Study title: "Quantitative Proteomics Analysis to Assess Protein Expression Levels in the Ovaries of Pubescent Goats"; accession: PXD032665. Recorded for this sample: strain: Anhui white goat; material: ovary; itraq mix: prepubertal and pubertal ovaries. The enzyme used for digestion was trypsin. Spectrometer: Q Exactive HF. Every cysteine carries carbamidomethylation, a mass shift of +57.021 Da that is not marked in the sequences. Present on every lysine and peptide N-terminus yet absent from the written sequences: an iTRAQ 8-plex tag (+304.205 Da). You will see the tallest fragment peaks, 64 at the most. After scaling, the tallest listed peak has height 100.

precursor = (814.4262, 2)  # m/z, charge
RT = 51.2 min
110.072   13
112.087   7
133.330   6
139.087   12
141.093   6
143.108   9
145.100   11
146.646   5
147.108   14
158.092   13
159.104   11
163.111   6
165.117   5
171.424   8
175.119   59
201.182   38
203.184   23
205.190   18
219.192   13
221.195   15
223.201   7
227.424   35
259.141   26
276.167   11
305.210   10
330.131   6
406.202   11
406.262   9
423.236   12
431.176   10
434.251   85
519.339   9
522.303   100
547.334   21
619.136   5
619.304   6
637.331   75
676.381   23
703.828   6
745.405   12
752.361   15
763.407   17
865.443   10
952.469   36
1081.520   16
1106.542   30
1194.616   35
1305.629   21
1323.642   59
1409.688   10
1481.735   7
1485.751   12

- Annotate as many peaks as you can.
  522.303 [y4], 434.251 [b1], 637.331 [y5], 175.119 [y1], 952.469 [y8], 1194.616 [y10], 1106.542 [b7], 259.141 [y2-NH3], 676.381 [b3], 547.334 [b2], 763.407 [b4], 1081.520 [y9], 752.361 [y6], 158.092 [y1-NH3], 423.236 [y3], 745.405 [b4-H2O], 276.167 [y2], 406.202 [y3-NH3], 865.443 [y7], 305.210 [tag ion], 431.176 [internal SLDD], 519.339 [a2], 406.262 [a1], 112.087 [immonium R-NH3], 330.131 [internal DDV]

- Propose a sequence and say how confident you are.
  ELESLDDVFTR
Confidence: near certain, 99%

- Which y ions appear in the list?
  y1, y2, y3, y4, y5, y6, y7, y8, y9 and y10.

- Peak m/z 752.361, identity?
  For m/z 752.361, the assignment is y6: the last 6 residues (DDVFTR), charge 1+.

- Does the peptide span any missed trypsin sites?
  Zero missed sites.